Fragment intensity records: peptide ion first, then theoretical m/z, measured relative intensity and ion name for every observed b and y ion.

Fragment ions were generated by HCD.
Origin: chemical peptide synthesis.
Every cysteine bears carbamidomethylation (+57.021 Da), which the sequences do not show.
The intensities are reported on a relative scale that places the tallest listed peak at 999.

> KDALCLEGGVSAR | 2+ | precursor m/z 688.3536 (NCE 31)
175.119 (Intensität 127) [y_1+]
244.129 (Intensität 271) [b_2+]
246.156 (Intensität 30) [y_2+]
315.166 (Intensität 162) [b_3+]
333.188 (Intensität 86) [y_3+]
428.250 (Intensität 187) [b_4+]
432.257 (Intensität 25) [y_4+]
474.732 (Intensität 20) [y_9++]
489.278 (Intensität 75) [y_5+]
531.274 (Intensität 14) [y_10++]
546.299 (Intensität 530) [y_6+]
565.779 (Intensität 6) [b_11++]
588.281 (Intensität 105) [b_5+]
675.342 (Intensität 579) [y_7+]
701.365 (Intensität 98) [b_6+]
788.426 (Intensität 520) [y_8+]
830.408 (Intensität 80) [b_7+]
887.429 (Intensität 19) [b_8+]
944.451 (Intensität 22) [b_9+]
948.457 (Intensität 999) [y_9+]
1043.519 (Intensität 43) [b_10+]
1061.541 (Intensität 303) [y_10+]
1130.551 (Intensität 13) [b_11+]
1132.578 (Intensität 374) [y_11+]
1201.588 (Intensität 20) [b_12+]
1247.605 (Intensität 446) [y_12+]

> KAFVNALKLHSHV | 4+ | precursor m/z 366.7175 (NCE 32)
118.086 (Intensität 159) [y_1+]
200.139 (Intensität 212) [b_2+]
240.122 (Intensität 65) [y_4++]
255.145 (Intensität 911) [y_2+]
296.664 (Intensität 62) [y_5++]
302.184 (Intensität 101) [y_8+++]
342.177 (Intensität 780) [y_3+]
347.208 (Intensität 999) [b_3+]
360.711 (Intensität 473) [y_6++]
417.253 (Intensität 429) [y_7++]
422.244 (Intensität 55) [y_11+++]
446.276 (Intensität 443) [b_4+]
452.772 (Intensität 425) [y_8++]
479.236 (Intensität 615) [y_4+]
509.793 (Intensität 109) [y_9++]
560.319 (Intensität 43) [b_5+]
592.320 (Intensität 689) [y_5+]
605.359 (Intensität 22) [b_11++]
631.356 (Intensität 42) [b_6+]
720.415 (Intensität 398) [y_6+]
833.499 (Intensität 105) [y_7+]
904.536 (Intensität 29) [y_8+]

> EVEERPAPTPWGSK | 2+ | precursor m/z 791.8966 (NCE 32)
147.113 (Intensität 319) [y_1+]
229.118 (Intensität 127) [b_2+]
234.145 (Intensität 345) [y_2+]
291.166 (Intensität 797) [y_3+]
358.161 (Intensität 63) [b_3+]
477.246 (Intensität 189) [y_4+]
505.251 (Intensität 56) [b_9++]
548.799 (Intensität 141) [y_10++]
574.298 (Intensität 998) [y_5+]
613.320 (Intensität 339) [y_11++]
643.305 (Intensität 296) [b_5+]
675.346 (Intensität 124) [y_6+]
677.841 (Intensität 123) [y_12++]
727.375 (Intensität 236) [y_13++]
740.357 (Intensität 23) [b_6+]
772.399 (Intensität 224) [y_7+]
811.394 (Intensität 258) [b_7+]
843.436 (Intensität 25) [y_8+]
940.489 (Intensität 341) [y_9+]
1009.495 (Intensität 999) [b_9+]
1096.590 (Intensität 59) [y_10+]
1225.632 (Intensität 61) [y_11+]
1292.627 (Intensität 231) [b_11+]
1349.648 (Intensität 214) [b_12+]
1354.675 (Intensität 136) [y_12+]
1436.680 (Intensität 89) [b_13+]